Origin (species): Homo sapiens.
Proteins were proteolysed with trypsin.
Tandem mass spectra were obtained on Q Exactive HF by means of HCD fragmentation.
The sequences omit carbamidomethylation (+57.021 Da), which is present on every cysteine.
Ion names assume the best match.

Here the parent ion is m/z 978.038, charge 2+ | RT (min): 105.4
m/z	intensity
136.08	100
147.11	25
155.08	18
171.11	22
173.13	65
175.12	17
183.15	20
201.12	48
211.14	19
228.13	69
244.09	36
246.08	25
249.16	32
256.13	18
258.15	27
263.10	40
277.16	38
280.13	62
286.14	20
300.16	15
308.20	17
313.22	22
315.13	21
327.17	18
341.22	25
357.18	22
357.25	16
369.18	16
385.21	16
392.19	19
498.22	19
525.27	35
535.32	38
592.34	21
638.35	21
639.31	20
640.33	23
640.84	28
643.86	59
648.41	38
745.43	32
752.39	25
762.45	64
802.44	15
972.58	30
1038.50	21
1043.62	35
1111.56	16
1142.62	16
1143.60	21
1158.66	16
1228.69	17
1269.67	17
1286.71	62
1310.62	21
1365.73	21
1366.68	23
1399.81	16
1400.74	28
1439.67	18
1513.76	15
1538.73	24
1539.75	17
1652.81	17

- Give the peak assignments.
  y2 (280.13), b2 (171.11), b3 (228.13), b6 (535.32), b7 (648.41), b8 (762.45), b10 (972.58), b11 (1043.62), b13 (1286.71), b14 (1399.81), y2-NH3 (263.10), b8-NH3 (745.43), int. PPI (308.20), int. ANE (315.13), int. ILN (341.22), int. NEI (357.18), int. PIANE (525.27), int. PIANEI (638.35), immonium Y (136.08)

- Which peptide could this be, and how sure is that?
  VAGPPILNPIANEIYLNF (99%)

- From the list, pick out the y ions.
  y2.